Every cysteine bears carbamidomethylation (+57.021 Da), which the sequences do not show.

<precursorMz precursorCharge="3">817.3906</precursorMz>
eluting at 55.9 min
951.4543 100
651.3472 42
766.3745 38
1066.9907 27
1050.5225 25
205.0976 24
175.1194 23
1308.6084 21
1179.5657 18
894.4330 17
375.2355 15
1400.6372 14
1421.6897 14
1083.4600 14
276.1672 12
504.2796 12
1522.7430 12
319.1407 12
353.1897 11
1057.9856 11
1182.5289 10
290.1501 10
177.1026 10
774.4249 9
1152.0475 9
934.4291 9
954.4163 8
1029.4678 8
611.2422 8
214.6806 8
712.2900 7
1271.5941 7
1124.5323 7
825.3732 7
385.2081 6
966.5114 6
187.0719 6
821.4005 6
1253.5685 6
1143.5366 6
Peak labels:
mz,ion
175.1194,y1
276.1672,y2
375.2355,y3
504.2796,y4
651.3472,y5
766.3745,y6
894.4330,y7
951.4543,y8
1050.5225,y9
1179.5657,y10
1308.6084,y11
1421.6897,y12
1522.7430,y13
1066.9907,y19++
1152.0475,y21++
205.0976,b2
1029.4678,b10
1271.5941,b12
1400.6372,b13
934.4291,y8-NH3
821.4005,y14-H2O++
1057.9856,y19-H2O++
1143.5366,y21-NH3++
1124.5323,b11-H2O
177.1026,a2
187.0719,GE internal
Peptide matches:
- FGIGEATDHTLEEVGQDFEVTR, confident
Elemental formula: C106H160N28O39 | Theoretical neutral mass: 2449.1397 Da | Intensity explained: 80% | Backbone bonds with an ion: 16 of 21 | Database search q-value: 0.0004 | Source protein: RNA polymerase sigma factor SigA (rpoD, A0A0S4KPI9) | Protein positions: 554-575 | Species: Candidatus Nitrospira | Observed mass: 2449.150 Da

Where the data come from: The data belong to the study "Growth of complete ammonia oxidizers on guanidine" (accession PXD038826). The sample was taken from Candidatus Nitrospira inopinata. The proteins underwent trypsin digestion. Spectra from Q Exactive HF, fragmentation method HCD.